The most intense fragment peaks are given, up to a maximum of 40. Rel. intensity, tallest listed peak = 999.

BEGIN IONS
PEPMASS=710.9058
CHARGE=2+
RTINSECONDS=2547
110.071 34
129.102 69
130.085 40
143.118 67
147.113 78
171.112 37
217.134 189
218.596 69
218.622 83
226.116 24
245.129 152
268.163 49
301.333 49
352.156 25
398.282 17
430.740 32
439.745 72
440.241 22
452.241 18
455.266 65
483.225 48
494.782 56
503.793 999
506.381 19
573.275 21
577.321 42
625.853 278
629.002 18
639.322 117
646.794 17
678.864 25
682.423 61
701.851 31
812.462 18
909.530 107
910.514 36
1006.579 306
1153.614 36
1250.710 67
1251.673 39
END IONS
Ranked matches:
1. AVPFPPSHRLTAK [0.99]
Modifications: none | Error: -1.1 ppm | Cleavages seen: 6 of 12 | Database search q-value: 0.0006 | Species: Mus musculus
Matched peaks:
147.11  y1
812.46  y7
909.53  y8
455.27  y8(2+)
1006.58  y9
503.79  y9(2+)
577.32  y10(2+)
1250.71  y11
625.85  y11(2+)
171.11  b2
268.16  b3
129.10  y1-H2O
130.09  y1-NH3
494.78  y9-H2O(2+)
143.12  a2
217.13  internal PF-CO
245.13  internal PF
110.07  Imm-H

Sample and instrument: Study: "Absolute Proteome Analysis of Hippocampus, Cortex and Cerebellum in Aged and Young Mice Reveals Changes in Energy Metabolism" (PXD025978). Organism: Mus musculus. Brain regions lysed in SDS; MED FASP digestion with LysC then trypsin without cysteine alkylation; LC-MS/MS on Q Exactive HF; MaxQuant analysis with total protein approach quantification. Sample details: strain: C57BL/10J; extract: SDS lysate, MED FASP LysC and trypsin digest. Digested with trypsin. Fragment spectra were generated by HCD and measured on Q Exactive HF.